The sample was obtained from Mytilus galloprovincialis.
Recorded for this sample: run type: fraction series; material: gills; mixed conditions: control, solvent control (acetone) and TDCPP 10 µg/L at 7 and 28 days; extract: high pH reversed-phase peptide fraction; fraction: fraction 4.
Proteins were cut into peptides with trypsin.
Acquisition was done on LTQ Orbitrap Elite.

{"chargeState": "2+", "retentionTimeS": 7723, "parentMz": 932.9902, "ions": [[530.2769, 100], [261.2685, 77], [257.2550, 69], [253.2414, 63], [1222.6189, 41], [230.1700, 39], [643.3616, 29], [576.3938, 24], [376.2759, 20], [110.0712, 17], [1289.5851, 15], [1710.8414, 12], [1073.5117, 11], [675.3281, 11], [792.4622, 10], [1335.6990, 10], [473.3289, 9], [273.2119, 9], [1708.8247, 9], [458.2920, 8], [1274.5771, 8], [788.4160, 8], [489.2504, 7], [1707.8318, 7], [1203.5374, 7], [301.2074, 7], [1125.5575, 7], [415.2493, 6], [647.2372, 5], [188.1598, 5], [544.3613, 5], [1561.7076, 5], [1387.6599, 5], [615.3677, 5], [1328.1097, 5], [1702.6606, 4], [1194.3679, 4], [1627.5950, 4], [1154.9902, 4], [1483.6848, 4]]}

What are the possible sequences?
[+229.1629]-ANDLPSMDTDSLK[+229.1629]
Chance of being right: 0.99

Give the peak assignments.
ion	m/z
tag ion	230.1700
a1	273.2119
b1	301.2074
y1	376.2759
b2	415.2493
b3	530.2769
y3	576.3938
a4	615.3677
b4	643.3616
internal PSMDTD	647.2372
y5	792.4622
b8	1073.5117
y8	1125.5575
y9	1222.6189
b10	1289.5851
y10	1335.6990